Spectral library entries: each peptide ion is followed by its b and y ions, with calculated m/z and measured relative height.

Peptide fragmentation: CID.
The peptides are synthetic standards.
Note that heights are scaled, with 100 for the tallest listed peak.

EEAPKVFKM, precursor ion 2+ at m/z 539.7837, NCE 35
259.092=24 (b2), 278.142=29 (b5 2+), 278.153=29 (y2), 330.130=12 (b3), 375.223=51 (y6 2+), 401.211=3 (b7 2+), 410.741=94 (y7 2+), 425.222=45 (y3), 427.182=37 (b4), 465.258=100 (b8 2+),
475.262=51 (y8 2+), 524.290=32 (y4), 555.277=6 (b5), 652.385=12 (y5), 654.346=20 (b6), 749.438=76 (y6), 801.414=17 (b7), 820.475=60 (y7), 929.509=38 (b8), 949.518=2 (y8)

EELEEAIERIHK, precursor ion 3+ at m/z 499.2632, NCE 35
147.113=1 (y1), 199.132=1 (y3 2+), 259.092=5 (b2), 277.182=2 (y4 2+), 284.172=1 (y2), 341.703=9 (y5 2+), 372.177=4 (b3), 397.256=2 (y3), 398.245=20 (y6 2+), 433.764=63 (y7 2+),
498.285=17 (y8 2+), 501.219=1 (b4), 550.267=1 (b9 2+), 562.807=100 (y9 2+), 619.349=55 (y10 2+), 630.262=1 (b5), 675.338=3 (b11 2+), 682.399=2 (y5), 701.299=1 (b6), 795.484=1 (y6),
814.383=1 (b7), 943.425=1 (b8), 1212.611=1 (b10)

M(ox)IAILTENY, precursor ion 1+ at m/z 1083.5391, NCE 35
332.164=24 (b3), 425.167=4 (y3), 445.248=48 (b4), 526.214=14 (y4), 558.332=81 (b5), 639.298=70 (y5), 659.380=50 (b6), 752.383=67 (y6), 788.422=100 (b7), 823.420=35 (y7),
902.465=94 (b8), 936.504=2 (y8)

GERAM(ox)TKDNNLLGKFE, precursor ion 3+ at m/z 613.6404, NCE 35
172.090=1 (b3 2+), 187.071=1 (b2), 212.116=1 (y3 2+), 240.626=1 (y4 2+), 281.126=1 (b5 2+), 295.129=45 (y2), 297.168=2 (y5 2+), 331.650=1 (b6 2+), 343.172=9 (b3), 353.710=1 (y6 2+),
395.697=2 (b7 2+), 410.732=3 (y7 2+), 414.210=5 (b4), 423.224=10 (y3), 480.245=42 (y4), 525.267=3 (y9 2+), 561.245=22 (b5), 567.254=18 (b10 2+), 589.314=3 (y10 2+), 639.838=9 (y11 2+),
662.293=21 (b6), 680.338=31 (b12 2+), 706.413=22 (y6), 708.849=17 (b13 2+), 713.356=2 (y12 2+), 748.874=5 (y13 2+), 772.896=100 (b14 2+), 790.388=16 (b7), 820.456=9 (y7), 846.430=23 (b15 2+),
891.446=1 (y15 2+), 905.415=8 (b8), 934.499=10 (y8), 1019.457=3 (b9), 1049.526=9 (y9), 1133.500=1 (b10), 1177.621=1 (y10), 1246.584=2 (b11), 1278.669=1 (y11), 1359.669=1 (b12),
1416.690=1 (b13)